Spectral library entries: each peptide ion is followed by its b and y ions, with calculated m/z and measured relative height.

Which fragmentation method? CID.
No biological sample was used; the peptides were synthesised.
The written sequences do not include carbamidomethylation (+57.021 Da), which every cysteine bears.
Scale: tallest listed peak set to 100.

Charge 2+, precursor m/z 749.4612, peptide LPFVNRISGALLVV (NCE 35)
<peaks>
  [217.155, 0.7] y2
  [330.239, 0.8] y3
  [358.213, 1.2] b3
  [443.323, 1.5] y4
  [457.281, 1.8] b4
  [492.785, 0.6] b9++
  [514.360, 2.4] y5
  [521.324, 0.4] y10++
  [528.303, 12.0] b10++
  [570.859, 6.5] y11++
  [571.324, 6.5] b5
  [571.381, 6.5] y6
  [584.846, 39.6] b11++
  [641.388, 67.7] b12++
  [644.393, 1.9] y12++
  [658.413, 1.3] y7
  [690.922, 100.0] b13++
  [692.919, 11.2] y13++
  [727.425, 16.2] b6
  [771.497, 2.4] y8
  [840.509, 9.4] b7
  [927.541, 6.8] b8
  [927.599, 6.8] y9
  [984.562, 1.7] b9
  [1041.641, 4.5] y10
  [1055.600, 5.5] b10
  [1140.710, 2.2] y11
  [1168.684, 10.4] b11
  [1281.768, 7.1] b12
  [1287.778, 2.6] y12
  [1380.836, 0.4] b13
  [1384.831, 0.2] y13
</peaks>

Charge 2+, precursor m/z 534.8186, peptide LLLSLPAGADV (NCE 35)
<peaks>
  [227.175, 18.5] b2
  [233.113, 22.1] y2
  [304.150, 1.2] y3
  [340.259, 27.1] b3
  [361.172, 12.3] y4
  [427.292, 67.3] b4
  [432.209, 8.7] y5
  [529.262, 100.0] y6
  [540.376, 37.5] b5
  [637.428, 2.7] b6
  [642.346, 55.1] y7
  [708.465, 6.3] b7
  [729.378, 57.0] y8
  [765.487, 2.1] b8
  [836.524, 29.6] b9
  [842.462, 6.8] y9
  [951.551, 21.0] b10
  [955.546, 3.6] y10
</peaks>

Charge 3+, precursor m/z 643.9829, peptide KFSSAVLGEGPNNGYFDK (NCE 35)
<peaks>
  [182.105, 0.9] b3++
  [205.108, 1.8] y3++
  [225.621, 4.4] b4++
  [261.140, 5.4] b5++
  [262.140, 19.3] y2
  [276.171, 7.5] b2
  [286.639, 4.6] y4++
  [310.674, 2.6] b6++
  [315.150, 3.0] y5++
  [363.203, 10.4] b3
  [367.216, 9.5] b7++
  [372.172, 9.7] y6++
  [395.727, 11.5] b8++
  [409.208, 37.1] y3
  [429.193, 6.9] y7++
  [450.235, 9.7] b4
  [460.248, 37.5] b9++
  [477.719, 57.4] y8++
  [488.759, 33.3] b10++
  [506.230, 100.0] y9++
  [521.272, 20.3] b5
  [537.285, 22.9] b11++
  [570.751, 37.1] y10++
  [572.271, 16.2] y4
  [594.306, 36.4] b12++
  [599.262, 93.7] y11++
  [620.340, 86.1] b6
  [629.293, 47.1] y5
  [651.328, 5.1] b13++
  [655.804, 41.2] y12++
  [705.338, 12.6] y13++
  [733.424, 89.0] b7
  [740.857, 12.6] y14++
  [743.336, 22.9] y6
  [761.370, 23.6] b15++
  [784.373, 78.4] y15++
  [790.446, 28.7] b8
  [834.904, 16.8] b16++
  [857.379, 59.2] y7
  [892.418, 54.2] b17++
  [901.423, 22.0] y17++
  [919.488, 70.1] b9
  [954.432, 60.1] y8
  [976.510, 42.3] b10
  [1011.453, 33.5] y9
  [1073.563, 5.4] b11
  [1140.496, 20.1] y10
  [1187.605, 5.0] b12
  [1197.517, 13.3] y11
  [1310.601, 1.6] y12
  [1567.739, 1.2] y15
</peaks>

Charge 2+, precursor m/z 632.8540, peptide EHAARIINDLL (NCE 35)
<peaks>
  [245.186, 3.8] y2
  [267.109, 3.7] b2
  [283.146, 0.1] b5++
  [338.146, 3.7] b3
  [360.213, 1.7] y3
  [396.230, 1.0] b7++
  [409.183, 1.0] b4
  [453.251, 2.5] b8++
  [464.285, 0.7] y8++
  [474.256, 4.3] y4
  [499.803, 2.3] y9++
  [510.765, 44.7] b9++
  [565.284, 2.2] b5
  [567.307, 100.0] b10++
  [568.333, 31.8] y10++
  [587.340, 4.9] y5
  [678.368, 3.4] b6
  [700.424, 1.9] y6
  [791.452, 12.7] b7
  [856.525, 2.8] y7
  [905.495, 3.0] b8
  [927.562, 3.9] y8
  [998.599, 9.7] y9
  [1020.522, 6.7] b9
  [1133.606, 2.1] b10
</peaks>

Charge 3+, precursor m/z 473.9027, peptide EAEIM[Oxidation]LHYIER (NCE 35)
<peaks>
  [175.119, 2.6] y1
  [201.087, 5.3] b2
  [209.126, 0.3] y3++
  [290.658, 1.6] y4++
  [304.162, 2.2] y2
  [330.130, 0.1] b3
  [359.188, 8.1] y5++
  [415.730, 50.1] y6++
  [417.246, 4.1] y3
  [420.700, 0.2] b7++
  [443.214, 0.7] b4
  [489.247, 100.0] y7++
  [502.231, 0.3] b8++
  [545.789, 41.0] y8++
  [558.773, 0.1] b9++
  [580.309, 1.3] y4
  [590.249, 0.4] b5
  [610.311, 9.5] y9++
  [623.295, 1.3] b10++
  [703.333, 1.2] b6
  [717.368, 0.2] y5
  [830.452, 0.1] y6
</peaks>

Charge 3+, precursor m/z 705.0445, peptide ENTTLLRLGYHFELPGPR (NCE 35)
<peaks>
  [244.093, 9.5] b2
  [270.169, 1.7] y5++
  [272.172, 4.8] y2
  [329.193, 8.4] y3
  [345.140, 5.9] b3
  [408.224, 4.3] y7++
  [426.246, 62.8] y4
  [446.188, 9.4] b4
  [471.274, 9.7] b8++
  [476.754, 34.0] y8++
  [539.330, 43.1] y5
  [558.285, 36.4] y9++
  [559.272, 27.8] b5
  [581.317, 21.4] b10++
  [586.796, 15.4] y10++
  [643.338, 38.1] y11++
  [649.846, 71.2] b11++
  [668.373, 80.5] y6
  [672.356, 5.7] b6
  [721.389, 31.0] y12++
  [723.380, 20.1] b12++
  [777.931, 67.5] y13++
  [787.902, 42.8] b13++
  [815.441, 97.8] y7
  [828.457, 13.9] b7
  [834.473, 45.5] y14++
  [844.444, 46.1] b14++
  [884.996, 52.0] y15++
  [892.970, 7.9] b15++
  [921.481, 7.9] b16++
  [935.520, 100.0] y16++
  [941.541, 14.1] b8
  [952.500, 26.1] y8
  [970.007, 10.1] b17++
  [992.542, 11.1] y17++
  [998.563, 19.2] b9
  [1115.563, 5.5] y9
  [1161.626, 20.9] b10
  [1172.585, 2.1] y10
  [1298.685, 3.0] b11
</peaks>

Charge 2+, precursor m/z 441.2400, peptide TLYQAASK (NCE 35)
<peaks>
  [147.113, 1.2] y1
  [215.139, 25.9] b2
  [234.145, 2.4] y2
  [305.182, 1.8] y3
  [334.174, 5.6] y6++
  [376.219, 3.4] y4
  [378.202, 3.2] b3
  [390.716, 1.7] y7++
  [504.278, 7.0] y5
  [506.261, 1.5] b4
  [577.298, 1.2] b5
  [648.335, 2.2] b6
  [667.341, 100.0] y6
  [735.367, 2.4] b7
  [780.425, 1.0] y7
</peaks>

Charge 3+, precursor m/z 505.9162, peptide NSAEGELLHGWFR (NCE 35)
<peaks>
  [175.119, 1.3] y1
  [202.082, 13.6] b2
  [273.119, 6.1] b3
  [322.187, 0.9] y2
  [351.677, 3.9] y5++
  [402.162, 5.8] b4
  [408.219, 2.9] y6++
  [459.183, 1.1] b5
  [464.761, 8.8] y7++
  [476.230, 2.1] b9++
  [508.267, 0.3] y3
  [557.793, 52.8] y9++
  [565.288, 2.0] y4
  [588.226, 1.5] b6
  [597.781, 1.3] b11++
  [622.315, 57.3] y10++
  [657.833, 100.0] y11++
  [671.315, 2.3] b12++
  [701.310, 12.6] b7
  [701.349, 12.6] y12++
  [702.347, 3.4] y5
  [814.394, 5.9] b8
  [815.431, 3.3] y6
  [928.515, 0.6] y7
</peaks>

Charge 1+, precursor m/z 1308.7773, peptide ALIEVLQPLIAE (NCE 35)
<peaks>
  [427.255, 2.6] b4
  [445.266, 0.1] y4
  [526.324, 16.6] b5
  [542.318, 17.8] y5
  [639.408, 25.6] b6
  [670.377, 8.8] y6
  [767.466, 48.5] b7
  [783.461, 3.8] y7
  [864.519, 5.9] b8
  [882.529, 1.5] y8
  [977.603, 32.7] b9
  [1011.572, 1.6] y9
  [1090.687, 100.0] b10
  [1124.656, 0.5] y10
  [1161.724, 53.7] b11
</peaks>

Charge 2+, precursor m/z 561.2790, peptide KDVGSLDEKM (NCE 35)
<peaks>
  [244.129, 7.0] b2
  [278.153, 9.6] y2
  [318.157, 0.1] y5++
  [343.198, 9.6] b3
  [358.185, 0.9] b7++
  [390.184, 3.8] y7++
  [400.219, 3.5] b4
  [407.196, 41.7] y3
  [422.706, 0.5] b8++
  [439.718, 0.7] y8++
  [486.753, 8.4] b9++
  [487.251, 14.7] b5
  [497.232, 2.0] y9++
  [522.223, 7.7] y4
  [600.335, 11.1] b6
  [635.307, 4.9] y5
  [715.362, 100.0] b7
  [722.339, 4.4] y6
  [779.360, 18.2] y7
  [844.405, 56.2] b8
  [878.429, 23.7] y8
  [972.500, 20.1] b9
  [993.456, 37.1] y9
</peaks>

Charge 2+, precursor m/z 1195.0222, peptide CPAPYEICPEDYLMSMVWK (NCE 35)
<peaks>
  [333.192, 0.3] y2
  [426.181, 3.4] b4
  [432.261, 6.5] y3
  [563.301, 5.7] y4
  [586.778, 1.9] y9++
  [589.244, 5.3] b5
  [650.333, 9.8] y5
  [651.299, 4.5] y10++
  [699.825, 3.4] y11++
  [718.286, 16.1] b6
  [779.841, 5.4] y12++
  [781.374, 15.0] y6
  [831.371, 29.4] b7
  [836.383, 9.8] y13++
  [894.458, 12.8] y7
  [982.436, 3.5] y15++
  [991.401, 27.0] b8
  [1030.962, 35.7] y16++
  [1057.521, 32.7] y8
  [1066.480, 56.4] y17++
  [1115.007, 6.7] y18++
  [1217.497, 1.6] b10
  [1301.590, 2.5] y10
  [1332.524, 15.5] b11
  [1398.643, 98.2] y11
  [1495.587, 7.7] b12
  [1558.674, 100.0] y12
  [1608.671, 8.0] b13
  [1671.758, 39.3] y13
  [1739.711, 6.5] b14
  [1800.801, 12.5] y14
  [1826.743, 0.8] b15
  [1957.784, 1.5] b16
  [1963.864, 3.8] y15
</peaks>

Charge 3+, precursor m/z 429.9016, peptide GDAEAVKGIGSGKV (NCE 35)
<peaks>
  [152.105, 0.1] y3++
  [173.056, 6.8] b2
  [195.621, 0.9] y4++
  [224.132, 5.8] y5++
  [244.093, 7.7] b3
  [246.181, 2.7] y2
  [280.674, 2.2] y6++
  [303.203, 4.6] y3
  [309.184, 4.2] y7++
  [336.172, 4.7] b7++
  [364.682, 12.5] b8++
  [373.135, 30.9] b4
  [373.232, 30.9] y8++
  [390.235, 9.3] y4
  [421.224, 27.3] b9++
  [422.766, 19.3] y9++
  [444.173, 3.7] b5
  [447.256, 47.7] y5
  [449.735, 7.4] b10++
  [458.285, 100.0] y10++
  [493.251, 2.0] b11++
  [522.806, 51.0] y11++
  [543.241, 7.1] b6
  [558.325, 46.0] y12++
  [560.340, 3.3] y6
  [585.809, 14.4] b13++
  [617.362, 5.2] y7
  [671.336, 2.8] b7
  [728.357, 4.4] b8
  [745.457, 7.1] y8
  [841.441, 2.5] b9
  [985.495, 0.1] b11
</peaks>